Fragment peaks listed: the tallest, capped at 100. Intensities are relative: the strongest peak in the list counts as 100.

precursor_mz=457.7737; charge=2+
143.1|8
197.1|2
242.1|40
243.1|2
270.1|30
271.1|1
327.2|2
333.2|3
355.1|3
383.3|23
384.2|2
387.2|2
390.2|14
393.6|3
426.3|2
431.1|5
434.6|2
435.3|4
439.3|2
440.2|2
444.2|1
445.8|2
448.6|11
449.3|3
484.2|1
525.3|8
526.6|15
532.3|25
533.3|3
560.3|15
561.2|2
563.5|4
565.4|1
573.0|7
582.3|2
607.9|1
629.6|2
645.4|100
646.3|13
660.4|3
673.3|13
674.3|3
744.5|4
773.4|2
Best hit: (cam)-IVLAAGGTR
ID confidence: probable
Chemical formula: C39H71N13O12 | Precursor error: -1.8 ppm | Share of listed intensity explained: 72% | Cleavages seen: 5 of 8 | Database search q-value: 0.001 | Source protein: Probable M18 family aminopeptidase 2 (apeB, P9WHT1) | Species: Mycobacterium tuberculosis | Observed mass: 913.533 Da | Residues the ladder does not order: G7-R9
Peak identities: 333.2 (y(3)+), 390.2 (y(4)+), 532.3 (y(6)+), 645.4 (y(7)+), 744.5 (y(8)+), 270.1 (b(2)+), 383.3 (b(3)+), 525.3 (b(5)+), 582.3 (b(6)+), 143.1 (a(1)+), 242.1 (a(2)+), 448.6 (precursor-H2O++), 384.2 (b(3)+ M+1), 533.3 (y(6)+ M+1), 646.3 (y(7)+ M+1)

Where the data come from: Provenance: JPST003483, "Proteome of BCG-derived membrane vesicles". organism=Mycobacterium tuberculosis variant bovis BCG. Conditions of this sample: strain: BCG; material: membrane vesicles; extract: SDS-PAGE in-gel tryptic digest. Digest: trypsin. Spectrometer: LTQ Orbitrap Velos Pro. Low-resolution MS/MS; allow 0.5 m/z on fragment masses.